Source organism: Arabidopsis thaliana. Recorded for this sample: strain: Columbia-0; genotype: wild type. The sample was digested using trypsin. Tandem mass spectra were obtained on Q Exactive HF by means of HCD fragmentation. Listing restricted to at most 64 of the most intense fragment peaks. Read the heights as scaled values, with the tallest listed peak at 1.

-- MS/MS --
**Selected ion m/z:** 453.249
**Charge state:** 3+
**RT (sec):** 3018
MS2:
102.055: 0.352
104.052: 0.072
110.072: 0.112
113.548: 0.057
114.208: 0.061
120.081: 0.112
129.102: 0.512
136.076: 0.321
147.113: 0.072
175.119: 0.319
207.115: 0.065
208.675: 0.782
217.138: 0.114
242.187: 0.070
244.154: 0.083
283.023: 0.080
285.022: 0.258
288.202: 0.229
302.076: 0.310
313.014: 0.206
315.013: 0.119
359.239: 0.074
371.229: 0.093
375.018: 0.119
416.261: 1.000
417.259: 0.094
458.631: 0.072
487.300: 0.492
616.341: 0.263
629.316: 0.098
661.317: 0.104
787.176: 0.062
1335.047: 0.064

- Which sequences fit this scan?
  IKEIEEEAGALR
Reliability: 99%

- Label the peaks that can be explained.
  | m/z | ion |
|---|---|
| 416.261 | y4 |
| 487.300 | y5 |
| 102.055 | E immonium |
| 175.119 | y1 |
| 616.341 | y6 |
| 288.202 | y2 |
| 371.229 | b3 |
| 244.154 | y5^2 |
| 359.239 | y3 |
| 242.187 | b2 |